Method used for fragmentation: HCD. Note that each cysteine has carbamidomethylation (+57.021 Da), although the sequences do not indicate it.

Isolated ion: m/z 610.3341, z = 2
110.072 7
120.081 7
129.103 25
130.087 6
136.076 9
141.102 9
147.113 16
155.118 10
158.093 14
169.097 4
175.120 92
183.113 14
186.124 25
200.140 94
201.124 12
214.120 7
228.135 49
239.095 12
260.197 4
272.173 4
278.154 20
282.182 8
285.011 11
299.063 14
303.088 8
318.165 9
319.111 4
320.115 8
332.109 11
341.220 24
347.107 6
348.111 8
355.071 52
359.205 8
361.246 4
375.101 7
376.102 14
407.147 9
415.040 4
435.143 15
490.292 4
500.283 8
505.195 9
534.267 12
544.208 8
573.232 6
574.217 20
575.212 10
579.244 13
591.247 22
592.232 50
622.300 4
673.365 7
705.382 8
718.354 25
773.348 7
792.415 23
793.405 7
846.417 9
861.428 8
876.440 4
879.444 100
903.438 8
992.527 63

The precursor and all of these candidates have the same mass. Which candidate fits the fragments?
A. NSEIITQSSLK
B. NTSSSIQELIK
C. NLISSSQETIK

The answer is C.

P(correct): 99%
Assignments: 147.113 is y1 +K, 260.197 is y2 +I, 361.246 is y3 +T, 490.292 is y4 +E, 705.382 is y6 +SQ, 792.415 is y7 +S, 879.444 is y8 +S, 992.527 is y9 +I, 228.135 is b2 +NL, 341.220 is b3 +I, 129.103 is y1-H2O, 130.087 is y1-NH3, 861.428 is y8-H2O, 200.140 is a2